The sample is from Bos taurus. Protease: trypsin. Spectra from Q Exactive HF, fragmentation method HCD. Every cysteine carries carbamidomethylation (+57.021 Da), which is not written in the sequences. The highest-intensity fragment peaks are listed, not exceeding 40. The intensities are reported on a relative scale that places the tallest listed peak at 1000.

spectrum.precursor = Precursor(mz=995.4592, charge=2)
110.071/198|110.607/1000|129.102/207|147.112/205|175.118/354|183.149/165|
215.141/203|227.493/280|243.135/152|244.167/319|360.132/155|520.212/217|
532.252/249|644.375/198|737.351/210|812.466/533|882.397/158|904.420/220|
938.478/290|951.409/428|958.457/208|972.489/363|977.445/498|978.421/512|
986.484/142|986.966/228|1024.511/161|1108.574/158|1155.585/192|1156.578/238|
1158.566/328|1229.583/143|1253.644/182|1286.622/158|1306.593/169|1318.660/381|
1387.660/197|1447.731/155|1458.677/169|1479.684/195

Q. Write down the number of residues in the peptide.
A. Length: 19 residues.

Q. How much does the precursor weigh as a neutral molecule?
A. 1988.904 Da, obtained as 2 × (m/z − 1.00728).

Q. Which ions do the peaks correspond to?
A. 129.102 = y1-H2O+; 147.112 = y1+; 215.141 = a2+; 243.135 = b2+; 244.167 = y2+; 644.375 = y6+; 812.466 = y8+; 972.489 = y9+; 1158.566 = y10+; 1286.622 = y12+; 1458.677 = y14+

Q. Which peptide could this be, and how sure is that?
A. LESSDGDGAWCPAGPVFPK, probability 0.99

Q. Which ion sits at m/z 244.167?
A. The peak at m/z 244.167 is the ion y2+, which here means the last 2 residues (PK), charge 1+.

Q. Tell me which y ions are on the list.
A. y1, y2, y6, y8, y9, y10, y12 and y14.

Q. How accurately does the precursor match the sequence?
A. The theoretical m/z is 995.4542, which gives an error of +5.0 ppm.

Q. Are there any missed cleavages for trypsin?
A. No.